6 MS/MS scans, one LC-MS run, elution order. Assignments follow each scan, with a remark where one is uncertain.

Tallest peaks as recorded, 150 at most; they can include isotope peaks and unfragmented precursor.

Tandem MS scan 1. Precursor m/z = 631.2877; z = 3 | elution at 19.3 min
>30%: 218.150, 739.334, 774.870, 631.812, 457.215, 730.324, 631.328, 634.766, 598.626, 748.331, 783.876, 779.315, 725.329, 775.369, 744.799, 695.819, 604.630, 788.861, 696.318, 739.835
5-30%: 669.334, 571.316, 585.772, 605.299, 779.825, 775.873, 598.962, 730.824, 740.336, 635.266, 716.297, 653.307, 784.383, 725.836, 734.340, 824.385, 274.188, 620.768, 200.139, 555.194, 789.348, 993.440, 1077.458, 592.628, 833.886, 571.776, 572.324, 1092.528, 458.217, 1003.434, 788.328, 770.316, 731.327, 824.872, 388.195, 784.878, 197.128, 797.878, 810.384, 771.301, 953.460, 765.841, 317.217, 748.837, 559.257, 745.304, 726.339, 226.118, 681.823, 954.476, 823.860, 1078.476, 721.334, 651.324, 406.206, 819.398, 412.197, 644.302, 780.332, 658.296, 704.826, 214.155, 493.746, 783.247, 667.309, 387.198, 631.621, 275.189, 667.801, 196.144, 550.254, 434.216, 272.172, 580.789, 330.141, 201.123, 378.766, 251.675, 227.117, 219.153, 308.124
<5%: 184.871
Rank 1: GSSRS(+79.97)PMRGGSGAYGSVAK
Assignment confidence: fair, 80%
Other contenders: GSS(+79.97)RSPMRGGSGAYGSVAK [speculative, 10%]; GS(+79.97)SRSPMRGGSGAYGSVAK [speculative, 5%]
Measured neutral mass: 1890.841 Da
Annotation, assuming the first: 218.15 y2 +AK, 317.22 y3 +V, 953.46 y11, 669.33 y14²⁺ +PMR, 388.20 b4, 555.19 b5 +S(+79.97), 634.77 b13²⁺, 716.30 b14²⁺ +Y, 744.80 b15²⁺ +G, 788.33 b16²⁺ +S, 200.14 y2-H2O, 201.12 y2-NH3, 1092.53 y12-NH3, 457.22 b5-H3PO4, 550.25 b12-H3PO4²⁺, 585.77 b13-H3PO4²⁺, 667.31 b14-H3PO4²⁺, 695.82 b15-H3PO4²⁺, 739.33 b16-H3PO4²⁺, 779.32 b16-H2O²⁺, 788.86 b17-H3PO4²⁺, 824.39 b18-H3PO4²⁺, 598.63 prec-H3PO4³⁺, 308.12 int(YGS), 219.15 y2+i, 458.22 b5-H3PO4+i, 598.96 prec-H3PO4³⁺+i, 635.27 b13²⁺+i, 696.32 b15-H3PO4²⁺+i, 739.84 b16-H3PO4²⁺+i, 740.34 b16-H3PO4²⁺+2i, 745.30 b15²⁺+i

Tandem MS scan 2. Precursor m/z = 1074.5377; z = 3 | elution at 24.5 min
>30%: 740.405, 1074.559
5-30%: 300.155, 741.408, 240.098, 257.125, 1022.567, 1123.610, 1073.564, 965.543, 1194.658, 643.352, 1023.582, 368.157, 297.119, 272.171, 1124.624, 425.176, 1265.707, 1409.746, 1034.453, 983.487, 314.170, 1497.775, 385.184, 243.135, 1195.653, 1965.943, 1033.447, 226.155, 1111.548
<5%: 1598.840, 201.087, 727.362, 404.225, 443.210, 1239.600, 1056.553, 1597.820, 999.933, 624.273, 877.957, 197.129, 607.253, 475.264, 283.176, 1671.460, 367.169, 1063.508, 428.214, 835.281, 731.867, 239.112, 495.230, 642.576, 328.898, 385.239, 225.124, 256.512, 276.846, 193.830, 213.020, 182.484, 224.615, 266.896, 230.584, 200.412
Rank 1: VAELEGQQQQQQQQTSGSAATGPKPPAATQR isolated at M+1
Assignment confidence: good, 95%
Measured neutral mass: 3220.591 Da (M+1 peak)
Annotation: 404.23 y3 +TQR, 475.26 y4 +A, 643.35 y6 +PA, 740.41 y7 +P, 965.54 y9 +PK, 1022.57 y10 +G, 1123.61 y11 +T, 1194.66 y12 +A, 1265.71 y13 +A, 1409.75 y15 +GS, 1597.82 y17 +TS, 300.16 b3 +VAE, 727.36 b7, 983.49 b9 +QQ, 1111.55 b10 +Q, 1239.60 b11 +Q, 201.09 int(AE), 225.12 int(EL-H2O), 226.16 int(PK), 243.14 int(EL), 257.13 int(QQ), 283.18 int(GPK), 314.17 int(AEL), 385.18 int(QQQ), 428.21 int(LEGQ), 741.41 y7+i, 1195.65 y12+i

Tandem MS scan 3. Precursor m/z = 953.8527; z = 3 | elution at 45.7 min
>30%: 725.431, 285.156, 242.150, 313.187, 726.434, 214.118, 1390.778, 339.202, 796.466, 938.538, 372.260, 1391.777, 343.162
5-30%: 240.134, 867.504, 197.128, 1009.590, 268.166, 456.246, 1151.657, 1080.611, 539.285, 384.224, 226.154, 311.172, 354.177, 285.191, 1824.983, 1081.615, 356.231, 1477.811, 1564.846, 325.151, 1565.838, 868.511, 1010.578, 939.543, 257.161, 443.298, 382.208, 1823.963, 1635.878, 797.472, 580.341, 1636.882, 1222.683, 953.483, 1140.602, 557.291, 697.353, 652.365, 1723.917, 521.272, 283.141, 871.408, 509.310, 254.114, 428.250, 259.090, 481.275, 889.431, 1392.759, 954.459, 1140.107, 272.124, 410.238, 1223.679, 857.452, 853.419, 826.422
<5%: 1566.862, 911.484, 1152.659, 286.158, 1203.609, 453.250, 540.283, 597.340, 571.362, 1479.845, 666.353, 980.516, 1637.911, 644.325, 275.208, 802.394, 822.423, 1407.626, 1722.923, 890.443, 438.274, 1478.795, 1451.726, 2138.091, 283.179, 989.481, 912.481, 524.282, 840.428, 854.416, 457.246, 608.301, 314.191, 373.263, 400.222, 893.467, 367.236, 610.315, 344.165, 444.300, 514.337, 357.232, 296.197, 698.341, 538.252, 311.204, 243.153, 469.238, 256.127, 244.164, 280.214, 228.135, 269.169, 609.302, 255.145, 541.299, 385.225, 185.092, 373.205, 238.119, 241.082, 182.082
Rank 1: VAAAAPVPSSAITSASSPAAAAAAAAPGGAAPKK isolated at M+1
Assignment confidence: firm, 99%
Measured neutral mass: 2858.536 Da (M+1 peak)
Annotation: 275.21 y2 +KK, 372.26 y3 +P, 443.30 y4 +A, 514.34 y5 +A, 571.36 y6 +G, 725.43 y8 +PG, 796.47 y9 +A, 867.50 y10 +A, 938.54 y11 +A, 1009.59 y12 +A, 1080.61 y13 +A, 1151.66 y14 +A, 1222.68 y15 +A, 1390.78 y17 +PA, 1477.81 y18 +S, 1564.85 y19 +S, 1635.88 y20 +A, 1722.92 y21 +S, 1823.96 y22 +T, 1140.11 y27²⁺, 242.15 b3 +VAA, 313.19 b4 +A, 384.22 b5 +A, 481.28 b6 +P, 580.34 b7 +V, 285.19 a4, 356.23 a5, 185.09 int(PS), 197.13 int(PV), 214.12 int(AAA), 226.15 int(PK), 238.12 int(SPA-H2O), 240.13 int(AAP), 254.11 int(PSS-H2O), 256.13 int(SPA), 268.17 int(APV), 272.12 int(PSS), 283.14 int(APGG), 285.16 int(AAAA), 311.17 int(AAAP), 339.20 int(AAPV), 343.16 int(PSSA), 354.18 int(PGGAA), 373.21 int(SAIT), 382.21 int(PAAAA), 456.25 int(PSSAI), 539.29 int(PVPSSA), 557.29 int(PSSAIT), 243.15 b3+i, 269.17 int(APV)+i, 286.16 int(AAAA)+i, 314.19 b4+i, 344.17 int(PSSA)+i, 357.23 a5+i, 373.26 y3+i, 385.23 b5+i, 444.30 y4+i, 457.25 int(PSSAI)+i, 540.28 int(PVPSSA)+i, 726.43 y8+i, 797.47 y9+i, 868.51 y10+i, 939.54 y11+i, 1081.62 y13+i, 1140.60 y27²⁺+i, 1152.66 y14+i, 1223.68 y15+i, 1391.78 y17+i, 1565.84 y19+i, 1636.88 y20+i, 1723.92 y21+i

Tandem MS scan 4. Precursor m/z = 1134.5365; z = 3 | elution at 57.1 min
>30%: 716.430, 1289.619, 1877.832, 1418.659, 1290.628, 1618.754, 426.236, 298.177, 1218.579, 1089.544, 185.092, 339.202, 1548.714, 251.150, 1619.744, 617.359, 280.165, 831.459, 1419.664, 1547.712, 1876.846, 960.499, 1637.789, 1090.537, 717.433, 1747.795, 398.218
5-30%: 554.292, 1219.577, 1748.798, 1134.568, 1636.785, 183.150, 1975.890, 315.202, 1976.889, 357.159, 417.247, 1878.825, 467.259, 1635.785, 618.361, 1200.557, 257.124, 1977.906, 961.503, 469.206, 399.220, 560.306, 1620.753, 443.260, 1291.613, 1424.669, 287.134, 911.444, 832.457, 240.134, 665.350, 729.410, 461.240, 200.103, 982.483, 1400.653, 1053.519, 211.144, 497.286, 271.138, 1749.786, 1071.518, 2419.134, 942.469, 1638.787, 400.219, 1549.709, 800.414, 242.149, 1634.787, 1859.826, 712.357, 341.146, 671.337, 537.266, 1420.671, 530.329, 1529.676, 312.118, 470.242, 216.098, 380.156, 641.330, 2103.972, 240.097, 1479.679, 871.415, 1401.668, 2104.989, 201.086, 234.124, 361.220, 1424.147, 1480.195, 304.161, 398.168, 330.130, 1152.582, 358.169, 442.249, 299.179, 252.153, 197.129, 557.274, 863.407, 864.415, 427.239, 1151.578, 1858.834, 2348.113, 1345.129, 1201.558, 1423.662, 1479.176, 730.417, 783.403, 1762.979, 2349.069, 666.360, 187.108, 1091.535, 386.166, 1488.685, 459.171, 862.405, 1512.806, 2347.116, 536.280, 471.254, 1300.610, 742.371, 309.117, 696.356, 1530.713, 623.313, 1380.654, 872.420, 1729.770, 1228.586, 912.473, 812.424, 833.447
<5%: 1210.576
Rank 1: SPLQQSAAQAAGGEKVEEAEEAEEEDVSLLER isolated at M+2
Assignment confidence: firm, 99%
Measured neutral mass: 3400.588 Da (M+2 peak)
Annotation: 304.16 y2 +ER, 417.25 y3 +L, 530.33 y4 +L, 617.36 y5 +S, 716.43 y6 +V, 831.46 y7 +D, 960.50 y8 +E, 1089.54 y9 +E, 1218.58 y10 +E, 1289.62 y11 +A, 1418.66 y12 +E, 1547.71 y13 +E, 1618.75 y14 +A, 1747.80 y15 +E, 1876.85 y16 +E, 1975.89 y17 +V, 2103.97 y18 +K, 2347.12 y21 +GGE, 1423.66 y27²⁺, 185.09 b2 +SP, 298.18 b3 +L, 426.24 b4 +Q, 554.29 b5 +Q, 641.33 b6 +S, 712.36 b7 +A, 783.40 b8 +A, 911.44 b9 +Q, 982.48 b10 +A, 1053.52 b11 +A, 1548.71 b30²⁺, 287.13 y2-NH3, 1071.52 y9-H2O, 1200.56 y10-H2O, 1400.65 y12-H2O, 1529.68 y13-H2O, 1729.77 y15-H2O, 1858.83 y16-H2O, 1859.83 y16-NH3, 1300.61 y24-NH3²⁺, 1479.18 y28-NH3²⁺, 280.17 b3-H2O, 536.28 b5-H2O, 537.27 b5-NH3, 623.31 b6-H2O, 1634.79 b17-H2O, 1635.79 b17-NH3, 183.15 int(PL-CO), 187.11 int(VS), 200.10 int(AQ), 201.09 int(EA), 211.14 int(PL), 216.10 int(QS), 242.15 int(LQ), 257.12 int(QQ), 271.14 int(AAQ), 312.12 int(EEA-H2O), 330.13 int(EEA), 339.20 int(PLQ), 358.17 int(QSAA), 459.17 int(EEAE), 467.26 int(PLQQ), 299.18 b3+i, 427.24 b4+i, 618.36 y5+i, 717.43 y6+i, 832.46 y7+i, 961.50 y8+i, 1201.56 y10-H2O+i, 1219.58 y10+i, 1290.63 y11+i, 1401.67 y12-H2O+i, 1419.66 y12+i, 1420.67 y12+2i, 1479.68 y28-NH3²⁺+i, 1619.74 y14+i, 1620.75 y14+2i, 1636.79 b17-NH3+i, 1637.79 b17-NH3+2i, 1638.79 b17-NH3+3i, 1748.80 y15+i, 1976.89 y17+i, 1977.91 y17+2i, 2104.99 y18+i, 2348.11 y21+i

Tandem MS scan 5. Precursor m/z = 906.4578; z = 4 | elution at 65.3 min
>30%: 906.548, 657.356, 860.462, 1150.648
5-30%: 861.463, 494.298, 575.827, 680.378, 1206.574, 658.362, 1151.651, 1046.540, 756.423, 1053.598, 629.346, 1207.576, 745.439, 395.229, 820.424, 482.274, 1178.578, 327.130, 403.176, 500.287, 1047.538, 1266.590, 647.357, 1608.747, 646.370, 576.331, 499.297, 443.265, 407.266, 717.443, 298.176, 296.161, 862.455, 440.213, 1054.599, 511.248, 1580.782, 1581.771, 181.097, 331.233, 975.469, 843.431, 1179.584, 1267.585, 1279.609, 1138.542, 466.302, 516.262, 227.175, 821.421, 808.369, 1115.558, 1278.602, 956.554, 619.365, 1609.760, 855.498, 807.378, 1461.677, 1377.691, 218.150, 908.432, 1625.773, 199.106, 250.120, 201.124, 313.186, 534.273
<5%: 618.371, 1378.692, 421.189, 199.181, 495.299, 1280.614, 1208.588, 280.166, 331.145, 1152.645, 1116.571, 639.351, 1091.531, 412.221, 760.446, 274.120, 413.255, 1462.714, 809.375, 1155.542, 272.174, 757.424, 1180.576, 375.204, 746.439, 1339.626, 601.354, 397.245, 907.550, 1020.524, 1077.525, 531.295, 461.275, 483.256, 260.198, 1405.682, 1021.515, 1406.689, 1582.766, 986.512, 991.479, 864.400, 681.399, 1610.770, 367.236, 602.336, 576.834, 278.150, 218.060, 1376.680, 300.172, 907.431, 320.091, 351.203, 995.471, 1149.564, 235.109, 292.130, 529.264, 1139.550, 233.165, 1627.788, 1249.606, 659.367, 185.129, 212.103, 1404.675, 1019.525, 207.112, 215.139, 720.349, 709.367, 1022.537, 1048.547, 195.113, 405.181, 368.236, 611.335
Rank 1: RTIQFVDWC(+57.02)PTGFKC(+57.02)GINYQPPTVVPGGDLAK isolated at M+1
Assignment confidence: good, 85%
Other contenders: RTIQFVDWC(+57.02)PTGFKC(+57.02)GIN(+0.98)YQPPTVVPGGDLAK [speculative, 10%]
Measured neutral mass: 3621.802 Da (M+1 peak)
Annotation, assuming the first: 218.15 y2 +AK, 331.23 y3 +L, 657.36 y7, 756.42 y8 +V, 855.50 y9 +V, 956.55 y10 +T, 1053.60 y11 +P, 1150.65 y12 +P, 575.83 y12²⁺, 499.30 b4, 646.37 b5 +F, 745.44 b6 +V, 860.46 b7 +D, 1046.54 b8 +W, 1206.57 b9 +C(+57.02), 1404.68 b11 +PT, 1461.68 b12 +G, 1608.75 b13 +F, 1021.52 b26³⁺, 201.12 y2-NH3, 639.35 y7-H2O, 1279.61 y24-H2O²⁺, 482.27 b4-NH3, 629.35 b5-NH3, 843.43 b7-NH3, 618.37 a5, 717.44 a6, 1178.58 a9, 1376.68 a11, 181.10 int(PT-H2O), 185.13 int(LA), 195.11 int(PP), 199.11 int(PT), 212.10 int(PGG), 215.14 int(TI), 218.06 int(C(+57.02)G), 278.15 int(PPT-H2O), 280.17 int(PTV-H2O), 292.13 int(YQ), 296.16 int(PPT), 298.18 int(PTV), 327.13 int(PGGD), 331.15 int(C(+57.02)GI), 375.20 int(QFV), 395.23 int(PPTV), 397.25 int(PTVV), 440.21 int(PGGDL), 494.30 int(PPTVV), 511.25 int(PGGDLA), 531.30 int(PTGFK), 495.30 int(PPTVV)+i, 576.33 y12²⁺+i, 576.83 y12²⁺+2i, 658.36 y7+i, 659.37 y7+2i, 746.44 b6+i, 757.42 y8+i, 861.46 b7+i, 1047.54 b8+i, 1048.55 b8+2i, 1054.60 y11+i, 1151.65 y12+i, 1152.65 y12+2i, 1179.58 a9+i, 1207.58 b9+i, 1208.59 b9+2i, 1377.69 a11+i, 1378.69 a11+2i, 1405.68 b11+i, 1406.69 b11+2i, 1609.76 b13+i, 1610.77 b13+2i

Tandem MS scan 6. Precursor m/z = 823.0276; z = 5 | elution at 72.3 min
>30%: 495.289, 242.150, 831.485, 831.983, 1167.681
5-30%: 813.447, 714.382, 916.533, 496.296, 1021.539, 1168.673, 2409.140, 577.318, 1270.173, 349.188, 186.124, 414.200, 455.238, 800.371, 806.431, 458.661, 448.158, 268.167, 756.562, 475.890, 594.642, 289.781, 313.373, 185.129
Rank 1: LADNC(+57.02)TGLQGFMVFHAVGGGTGSGLGALLLERLSVDYGKK isolated at M+2
Assignment confidence: tentative, 60%
Measured neutral mass: 4110.102 Da (M+2 peak)
Annotation: 495.29 y4, 831.49 y15²⁺, 916.53 y17²⁺ +GL, 185.13 b2 +LA, 414.20 b4 +DN, 242.15 int(LGA), 349.19 int(YGK), 455.24 int(VFHA), 496.30 y4+i, 831.98 y15²⁺+i

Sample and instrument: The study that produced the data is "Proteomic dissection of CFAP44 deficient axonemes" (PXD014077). The sample was taken from Leishmania mexicana MHOM/GT/2001/U1103. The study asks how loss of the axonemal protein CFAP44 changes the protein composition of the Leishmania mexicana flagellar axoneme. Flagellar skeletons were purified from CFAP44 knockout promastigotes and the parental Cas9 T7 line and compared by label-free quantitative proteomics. Promastigotes extracted with 1% octylglucoside, then 1M NaCl; flagellar skeletons purified by sucrose gradient centrifugation; FASP tryptic digestion; LC-MS/MS on Q Exactive; label-free quantitation (SINQ). Proteins were proteolysed with trypsin. Spectra were acquired by HCD fragmentation; the instrument was Q Exactive.